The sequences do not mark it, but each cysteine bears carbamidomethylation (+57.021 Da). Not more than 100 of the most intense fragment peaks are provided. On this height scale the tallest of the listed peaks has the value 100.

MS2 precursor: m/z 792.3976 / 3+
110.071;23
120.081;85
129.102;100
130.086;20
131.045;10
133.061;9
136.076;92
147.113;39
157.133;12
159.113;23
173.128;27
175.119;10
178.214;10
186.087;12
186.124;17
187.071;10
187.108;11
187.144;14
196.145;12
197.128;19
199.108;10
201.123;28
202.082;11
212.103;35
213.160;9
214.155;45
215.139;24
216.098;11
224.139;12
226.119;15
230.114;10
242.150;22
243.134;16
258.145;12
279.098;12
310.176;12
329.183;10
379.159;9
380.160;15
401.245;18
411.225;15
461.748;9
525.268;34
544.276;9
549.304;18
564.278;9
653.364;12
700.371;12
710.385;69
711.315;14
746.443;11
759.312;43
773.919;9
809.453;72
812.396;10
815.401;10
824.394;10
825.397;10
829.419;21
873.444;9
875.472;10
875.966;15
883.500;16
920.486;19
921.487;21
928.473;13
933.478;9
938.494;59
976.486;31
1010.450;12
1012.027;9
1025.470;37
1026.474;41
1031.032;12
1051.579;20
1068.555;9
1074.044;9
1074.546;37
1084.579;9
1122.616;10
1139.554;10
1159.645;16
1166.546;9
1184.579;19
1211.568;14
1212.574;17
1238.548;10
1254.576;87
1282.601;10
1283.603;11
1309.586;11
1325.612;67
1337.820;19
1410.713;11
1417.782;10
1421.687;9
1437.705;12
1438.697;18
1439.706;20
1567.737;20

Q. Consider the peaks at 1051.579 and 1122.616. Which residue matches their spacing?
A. The spacing comes out at 71.037. That corresponds to alanine (A), residue mass 71.037.

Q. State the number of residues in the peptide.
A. 20 residues in total.

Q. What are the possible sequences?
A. [+42.0106]-SVSNLREFYDALEVGKNTYK [99%]

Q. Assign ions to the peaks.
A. [(129.10, "y1-H2O+"), (136.08, "imm(Y)"), (120.08, "imm(F)"), (809.45, "y7+"), (710.39, "y6+"), (938.49, "y8+"), (147.11, "y1+"), (525.27, "y4+"), (201.12, "a2+"), (921.49, "y8-H2O+ isotope"), (130.09, "y1-NH3+"), (1051.58, "y9+"), (1439.71, "b12+ 2nd isotope"), (920.49, "y8-H2O+"), (1438.70, "b12+ isotope"), (411.23, "y3+"), (1437.71, "b12+"), (310.18, "y2+"), (653.36, "y5+"), (1122.62, "y10+"), (379.16, "internal-NTY"), (1074.04, "y18++")]